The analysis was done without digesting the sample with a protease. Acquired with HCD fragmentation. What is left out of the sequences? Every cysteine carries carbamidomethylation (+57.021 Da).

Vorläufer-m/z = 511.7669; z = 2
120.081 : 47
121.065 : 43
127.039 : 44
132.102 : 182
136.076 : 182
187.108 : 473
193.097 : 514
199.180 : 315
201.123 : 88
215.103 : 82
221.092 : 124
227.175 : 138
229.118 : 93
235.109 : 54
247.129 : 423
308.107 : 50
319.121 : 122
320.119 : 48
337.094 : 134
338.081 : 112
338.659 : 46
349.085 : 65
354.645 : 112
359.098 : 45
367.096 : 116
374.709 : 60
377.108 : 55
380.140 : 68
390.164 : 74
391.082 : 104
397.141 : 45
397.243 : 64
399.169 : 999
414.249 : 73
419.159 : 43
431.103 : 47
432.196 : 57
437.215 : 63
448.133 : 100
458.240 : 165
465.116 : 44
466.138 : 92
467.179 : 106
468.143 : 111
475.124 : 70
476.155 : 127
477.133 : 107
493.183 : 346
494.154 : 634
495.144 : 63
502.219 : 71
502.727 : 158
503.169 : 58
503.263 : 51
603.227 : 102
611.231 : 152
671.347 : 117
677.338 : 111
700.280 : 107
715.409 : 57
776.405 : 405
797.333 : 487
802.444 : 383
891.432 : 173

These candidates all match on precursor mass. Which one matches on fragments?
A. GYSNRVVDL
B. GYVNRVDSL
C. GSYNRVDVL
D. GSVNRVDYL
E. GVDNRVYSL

Candidate A, GYSNRVVDL.

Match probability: 99%
Assignments: {"y1": 132.102, "immonium Y": 136.076, "a2": 193.097, "b2": 221.092, "y2-H2O": 229.118, "y2": 247.129, "b8-H2O²⁺": 437.215, "b6": 677.338, "y6": 715.409, "b7": 776.405, "y7": 802.444, "b8": 891.432}